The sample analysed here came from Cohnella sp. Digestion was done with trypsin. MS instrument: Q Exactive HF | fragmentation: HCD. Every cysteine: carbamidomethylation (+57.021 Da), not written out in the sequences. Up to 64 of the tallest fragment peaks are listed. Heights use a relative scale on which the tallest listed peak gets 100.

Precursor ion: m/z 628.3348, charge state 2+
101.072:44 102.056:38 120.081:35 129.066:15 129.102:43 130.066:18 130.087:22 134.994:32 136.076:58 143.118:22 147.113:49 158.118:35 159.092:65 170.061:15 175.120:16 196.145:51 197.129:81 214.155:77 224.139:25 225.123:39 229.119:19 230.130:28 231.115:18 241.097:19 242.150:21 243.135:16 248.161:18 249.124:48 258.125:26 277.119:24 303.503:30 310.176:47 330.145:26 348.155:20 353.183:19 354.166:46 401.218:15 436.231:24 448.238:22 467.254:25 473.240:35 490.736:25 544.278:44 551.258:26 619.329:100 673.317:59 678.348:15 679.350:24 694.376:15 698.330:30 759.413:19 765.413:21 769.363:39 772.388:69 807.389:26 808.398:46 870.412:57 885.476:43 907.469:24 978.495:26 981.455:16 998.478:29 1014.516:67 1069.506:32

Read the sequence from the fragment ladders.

The precursor has m/z 628.3348 and charge 2+, which gives a neutral mass of 1254.655 Da.

With water plus a proton (19.018) as the starting point, the y ladder from the C-terminus reads:
y1 147.113: +128.095 = K
y2 310.176: +163.063 = Y
y3 473.240: +163.064 = Y
y4 544.278: +71.038 = A
y5 673.317: +129.039 = E
y6 772.388: +99.071 = V
y7 885.476: +113.088 = L/I
y8 1014.516: +129.040 = E
Whole peptide (MH+) minus the last y ion: 241.15 = a gap consistent with L/I + Q

Partial sequence: <241.15>ELVEAYYK. I and L are not distinguished.

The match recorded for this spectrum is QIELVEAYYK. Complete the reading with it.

- QI: calculated 241.143, observed 241.15
Calculated mass 1254.650 Da; observed 1254.655 Da.

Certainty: 0.99
Assignments:
619.329 prec-H2O²⁺
214.155 a2
772.388 y6
1014.516 y8
673.317 y5
136.076 immonium Y
147.113 y1
310.176 y2
354.166 b3-NH3
101.072 a1
544.278 y4
129.102 y1-H2O
885.476 y7
225.123 b2-NH3
102.056 immonium E
473.240 y3
224.139 b2-H2O
467.254 b4-NH3
130.087 y1-NH3
242.150 b2
765.413 b7-H2O
229.119 VE internal
353.183 b3-H2O
243.135 IE internal
694.376 b6-H2O
Likely interfering peptide: WAQTAFDNFR (2+), giving y1 175.120, b2 258.125, y3 436.231, y4 551.258, y5 698.330, y6 769.363, y7 870.412, y9 1069.506